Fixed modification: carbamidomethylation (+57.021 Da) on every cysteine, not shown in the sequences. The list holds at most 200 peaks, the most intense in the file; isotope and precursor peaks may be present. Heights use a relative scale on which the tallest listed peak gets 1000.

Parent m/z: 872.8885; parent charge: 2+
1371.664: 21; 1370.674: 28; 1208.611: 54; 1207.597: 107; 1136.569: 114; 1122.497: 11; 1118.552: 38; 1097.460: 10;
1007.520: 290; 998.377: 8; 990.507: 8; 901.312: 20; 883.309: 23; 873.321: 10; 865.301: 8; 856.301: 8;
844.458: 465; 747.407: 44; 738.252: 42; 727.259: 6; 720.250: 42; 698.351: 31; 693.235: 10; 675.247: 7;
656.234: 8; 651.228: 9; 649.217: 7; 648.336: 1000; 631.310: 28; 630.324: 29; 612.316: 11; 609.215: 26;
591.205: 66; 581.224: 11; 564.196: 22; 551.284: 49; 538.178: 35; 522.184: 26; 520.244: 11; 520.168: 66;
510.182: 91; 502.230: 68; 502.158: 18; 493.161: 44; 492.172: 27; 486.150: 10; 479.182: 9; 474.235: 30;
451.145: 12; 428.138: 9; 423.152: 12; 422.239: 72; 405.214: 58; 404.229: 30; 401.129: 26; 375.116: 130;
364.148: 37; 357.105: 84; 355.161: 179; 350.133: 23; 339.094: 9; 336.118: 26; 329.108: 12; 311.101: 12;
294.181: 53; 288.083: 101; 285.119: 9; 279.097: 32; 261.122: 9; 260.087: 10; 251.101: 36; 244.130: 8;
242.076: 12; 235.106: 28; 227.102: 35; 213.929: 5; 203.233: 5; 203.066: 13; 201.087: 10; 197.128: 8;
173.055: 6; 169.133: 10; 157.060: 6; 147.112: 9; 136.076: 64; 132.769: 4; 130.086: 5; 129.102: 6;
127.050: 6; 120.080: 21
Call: SN(+0.98)GDYAEYPVPEQFK
Posterior probability: 0.98
Elemental formula: C79H109N17O28 | Matched intensity: 89% | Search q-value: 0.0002 | Neutral mass: 1743.762 Da
Peak identities: imm. F at 120.080 | y1-H2O at 129.102 | y1-NH3 at 130.086 | imm. Y at 136.076 | y1 at 147.112 | internal-PV-CO at 169.133 | internal-N(+0.98)G at 173.055 | internal-PV at 197.128 | internal-AE at 201.087 | b2 at 203.066 | internal-PE at 227.102 | internal-YA at 235.106 | b3-H2O at 242.076 | internal-DY-CO at 251.101 | b3 at 260.087 | internal-YP at 261.122 | internal-DY at 279.097 | internal-N(+0.98)GD at 288.083 | y2 at 294.181 | internal-GDY at 336.118 | internal-DYA at 350.133 | internal-PEQ at 355.161 | b4-H2O at 357.105 | internal-YAE at 364.148 | b4 at 375.116 | y3-H2O at 404.229 | y3-NH3 at 405.214 | y3 at 422.239 | internal-N(+0.98)GDY at 451.145 | internal-PEQF at 502.230 | a5 at 510.182 | b5-H2O at 520.168 | b5 at 538.178 | y4 at 551.284 | a6 at 581.224 | b6-H2O at 591.205 | b6 at 609.215 | y5-H2O at 630.324 | y5-NH3 at 631.310 | y5 at 648.336 | internal-PVPEQF at 698.351 | b7-H2O at 720.250 | b7 at 738.252 | y6 at 747.407 | y7 at 844.458 | a8 at 873.321 | b8-H2O at 883.309 | b8 at 901.312 | y8-NH3 at 990.507 | b9 at 998.377 | y8 at 1007.520 | b10 at 1097.460 | y9-H2O at 1118.552 | y9 at 1136.569 | y10 at 1207.597 | y11 at 1370.674

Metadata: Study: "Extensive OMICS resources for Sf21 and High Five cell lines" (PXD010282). The study's record names Spodoptera frugiperda and Trichoplusia ni. Experimental condition: strain: High Five; material: cells; extract: tryptic peptides, high pH reversed-phase prefractionated; method: MaxQuant Andromeda peak list, HCD FTMS. The enzyme used for digestion was trypsin. These are deconvoluted peaks, so an ion of higher charge, the precursor included, can appear at its 1+ m/z.